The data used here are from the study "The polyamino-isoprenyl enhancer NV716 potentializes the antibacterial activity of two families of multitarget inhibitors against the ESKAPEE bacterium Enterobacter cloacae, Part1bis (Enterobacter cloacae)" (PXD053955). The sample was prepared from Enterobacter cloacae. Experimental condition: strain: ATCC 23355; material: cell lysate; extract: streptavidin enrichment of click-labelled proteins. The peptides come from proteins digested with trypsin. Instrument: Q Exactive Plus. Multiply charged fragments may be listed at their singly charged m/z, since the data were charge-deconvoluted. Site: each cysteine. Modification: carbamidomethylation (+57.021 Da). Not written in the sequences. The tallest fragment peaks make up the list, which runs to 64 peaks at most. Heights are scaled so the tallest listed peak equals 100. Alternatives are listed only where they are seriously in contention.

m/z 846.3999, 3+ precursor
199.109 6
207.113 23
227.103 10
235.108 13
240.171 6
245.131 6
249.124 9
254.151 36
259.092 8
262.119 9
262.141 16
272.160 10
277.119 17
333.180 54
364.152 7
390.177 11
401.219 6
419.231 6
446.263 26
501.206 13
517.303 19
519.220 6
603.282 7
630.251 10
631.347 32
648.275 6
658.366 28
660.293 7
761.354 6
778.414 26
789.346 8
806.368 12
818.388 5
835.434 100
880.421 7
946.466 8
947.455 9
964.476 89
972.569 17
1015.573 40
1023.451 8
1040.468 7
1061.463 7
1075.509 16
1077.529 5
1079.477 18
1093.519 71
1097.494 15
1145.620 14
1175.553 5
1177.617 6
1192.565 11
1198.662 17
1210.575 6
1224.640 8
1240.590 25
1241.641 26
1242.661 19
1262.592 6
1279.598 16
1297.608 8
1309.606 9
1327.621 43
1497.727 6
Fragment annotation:
y2 +DK: 262.14
y3 +A: 333.18
y4 +I: 446.26
y5 +A: 517.30
y6 +N: 631.35
y7 +F: 778.41
y8 +G: 835.43
y9 +E: 964.48
y10 +E: 1093.52
y11 +F: 1240.59
y12 +S: 1327.62
y14 +GL: 1497.73
b3 +GTL: 272.16
b4 +F: 419.23
b8: 806.37
b10 +FS: 1040.47
b11 +G: 1097.49
b12 +L: 1210.58
b13 +S: 1297.61
y9-H2O: 946.47
y9-NH3: 947.46
y10-H2O: 1075.51
y12-H2O: 1309.61
b3-H2O: 254.15
b4-H2O: 401.22
b6-NH3: 603.28
b7-NH3: 660.29
b8-NH3: 789.35
b10-NH3: 1023.45
b11-H2O: 1079.48
b12-H2O: 1192.57
b13-H2O: 1279.60
int FS-CO: 207.11
int FS: 235.11
int EF-CO: 249.12
int EE: 259.09
int FN: 262.12
int EF: 277.12
int EFS: 364.15
int GFNA: 390.18
Peptide call: GTLFNSGEFSGLSFEEGFNAIADK [99%]
Theoretical neutral mass: 2536.1758 Da
Precursor error: +0.8 ppm
Explained intensity: 75%
Backbone bonds with an ion: 16 of 23
Precursor neutral mass: 2536.178 Da
Order taken from the database: G1-L3, N5-E8, F9-S10, D23-K24